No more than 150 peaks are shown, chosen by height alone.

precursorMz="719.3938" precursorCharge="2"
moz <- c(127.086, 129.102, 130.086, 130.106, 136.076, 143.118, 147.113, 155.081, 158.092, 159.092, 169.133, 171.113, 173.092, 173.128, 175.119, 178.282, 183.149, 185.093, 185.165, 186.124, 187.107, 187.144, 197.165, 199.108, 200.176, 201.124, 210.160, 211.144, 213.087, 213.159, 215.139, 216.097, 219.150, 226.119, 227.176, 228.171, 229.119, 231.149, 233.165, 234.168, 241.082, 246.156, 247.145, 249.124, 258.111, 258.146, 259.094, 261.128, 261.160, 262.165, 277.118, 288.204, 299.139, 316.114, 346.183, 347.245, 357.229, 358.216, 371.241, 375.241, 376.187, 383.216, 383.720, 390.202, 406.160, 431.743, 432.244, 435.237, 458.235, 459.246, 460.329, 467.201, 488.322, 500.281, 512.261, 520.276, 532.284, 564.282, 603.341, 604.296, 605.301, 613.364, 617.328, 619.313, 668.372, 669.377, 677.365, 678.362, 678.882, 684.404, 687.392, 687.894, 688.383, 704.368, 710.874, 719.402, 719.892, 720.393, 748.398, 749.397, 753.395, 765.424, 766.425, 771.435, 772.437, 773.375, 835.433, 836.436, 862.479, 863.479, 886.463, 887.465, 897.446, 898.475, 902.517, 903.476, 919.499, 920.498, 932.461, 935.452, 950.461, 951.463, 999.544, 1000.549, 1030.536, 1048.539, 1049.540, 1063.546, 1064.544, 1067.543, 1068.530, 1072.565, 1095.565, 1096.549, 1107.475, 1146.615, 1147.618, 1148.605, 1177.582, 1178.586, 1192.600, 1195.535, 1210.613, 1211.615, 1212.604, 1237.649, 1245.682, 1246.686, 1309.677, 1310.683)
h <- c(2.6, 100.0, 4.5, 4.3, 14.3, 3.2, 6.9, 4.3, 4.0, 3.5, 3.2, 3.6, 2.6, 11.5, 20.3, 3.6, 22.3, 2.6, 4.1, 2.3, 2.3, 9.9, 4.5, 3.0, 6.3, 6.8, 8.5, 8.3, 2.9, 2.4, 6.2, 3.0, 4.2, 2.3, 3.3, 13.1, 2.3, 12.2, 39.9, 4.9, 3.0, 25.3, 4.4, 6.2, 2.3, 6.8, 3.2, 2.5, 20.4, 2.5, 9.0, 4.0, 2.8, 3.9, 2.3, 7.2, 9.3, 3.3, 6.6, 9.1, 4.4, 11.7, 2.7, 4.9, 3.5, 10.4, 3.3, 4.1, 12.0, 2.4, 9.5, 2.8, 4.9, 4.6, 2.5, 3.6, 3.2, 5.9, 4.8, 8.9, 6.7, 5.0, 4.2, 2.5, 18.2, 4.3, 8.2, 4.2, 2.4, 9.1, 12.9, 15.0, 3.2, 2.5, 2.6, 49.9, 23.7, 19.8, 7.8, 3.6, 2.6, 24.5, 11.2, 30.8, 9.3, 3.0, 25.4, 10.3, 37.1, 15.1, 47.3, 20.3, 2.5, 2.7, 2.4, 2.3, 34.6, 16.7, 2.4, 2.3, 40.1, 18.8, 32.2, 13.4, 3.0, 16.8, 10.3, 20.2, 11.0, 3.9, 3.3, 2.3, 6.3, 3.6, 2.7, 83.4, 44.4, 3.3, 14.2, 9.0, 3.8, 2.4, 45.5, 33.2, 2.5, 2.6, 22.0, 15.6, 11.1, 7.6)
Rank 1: KVFIDSAIEM[Oxidation]LR (99%)
Monoisotopic mass: 1436.7697 Da; Mass error: +2.3 ppm; Explained intensity: 47%; Backbone bonds with an ion: 11 of 11; Order not shown by the fragments: none
Labelled peaks:
m/z 175.119: y1
m/z 288.204: y2
m/z 435.237: y3
m/z 564.282: y4
m/z 677.365: y5
m/z 748.398: y6
m/z 835.433: y7
m/z 950.461: y8
m/z 1063.546: y9
m/z 1210.613: y10
m/z 1309.677: y11
m/z 228.171: b2
m/z 375.241: b3
m/z 488.322: b4
m/z 603.341: b5
m/z 158.092: y1-NH3
m/z 371.241: y3-CH4SO
m/z 500.281: y4-CH4SO
m/z 613.364: y5-CH4SO
m/z 684.404: y6-CH4SO
m/z 771.435: y7-CH4SO
m/z 886.463: y8-CH4SO
m/z 932.461: y8-H2O
m/z 999.544: y9-CH4SO
m/z 1146.615: y10-CH4SO
m/z 1192.600: y10-H2O
m/z 1245.682: y11-CH4SO
m/z 210.160: b2-H2O
m/z 211.144: b2-NH3
m/z 357.229: b3-H2O
m/z 358.216: b3-NH3
m/z 200.176: a2
m/z 347.245: a3
m/z 460.329: a4
m/z 687.392: prec-CH4SO^2
m/z 710.874: prec-NH3^2
m/z 376.187: int(FID)
m/z 687.894: prec-CH4SO^2+i
m/z 749.397: y6+i
m/z 772.437: y7-CH4SO+i
m/z 836.436: y7+i
m/z 887.465: y8-CH4SO+i
m/z 951.463: y8+i
m/z 1000.549: y9-CH4SO+i
m/z 1064.544: y9+i
m/z 1147.618: y10-CH4SO+i
m/z 1211.615: y10+i
m/z 1246.686: y11-CH4SO+i
m/z 1310.683: y11+i

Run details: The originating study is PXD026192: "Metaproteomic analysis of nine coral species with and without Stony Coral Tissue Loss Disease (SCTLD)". Recorded for this sample: organism: Meandrina meandrites; material: coral nubbin (tissue with skeleton). The protease here was trypsin. Tandem mass spectra were obtained on Orbitrap Fusion Lumos.